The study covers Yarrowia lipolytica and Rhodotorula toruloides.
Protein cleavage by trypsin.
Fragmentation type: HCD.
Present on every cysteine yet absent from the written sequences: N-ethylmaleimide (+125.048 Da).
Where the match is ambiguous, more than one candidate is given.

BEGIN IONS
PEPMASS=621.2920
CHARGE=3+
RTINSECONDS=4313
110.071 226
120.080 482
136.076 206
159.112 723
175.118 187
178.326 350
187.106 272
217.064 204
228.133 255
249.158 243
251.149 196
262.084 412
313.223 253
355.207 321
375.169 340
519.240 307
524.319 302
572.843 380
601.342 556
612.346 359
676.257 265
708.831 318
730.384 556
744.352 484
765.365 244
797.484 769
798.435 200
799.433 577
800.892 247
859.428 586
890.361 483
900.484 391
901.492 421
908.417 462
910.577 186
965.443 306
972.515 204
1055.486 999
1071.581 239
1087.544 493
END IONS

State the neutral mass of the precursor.
In daltons, 1860.854, from (m/z − 1.00728) × 3.

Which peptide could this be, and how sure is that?
M[+15.9949]NLADDVDLEEFVHAK, 0.99

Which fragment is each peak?
y7 859.428
y5 601.342
y6 730.384
y9 1087.544
y13(2+) 744.352
imm F 120.080
b2 262.084
b3 375.169
y3 355.207
y12(2+) 708.831
internal LEEF 519.240
b6 676.257
y14(2+) 800.892
imm H 110.071
y8 972.515

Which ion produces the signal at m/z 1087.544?
The peak at m/z 1087.544 comes from y9, that is, the last 9 residues (DLEEFVHAK), charge 1+.

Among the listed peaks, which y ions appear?
y3, y5, y6, y7, y8, y9, y12, y13 and y14.

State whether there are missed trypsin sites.
No.

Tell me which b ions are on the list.
b2, b3 and b6.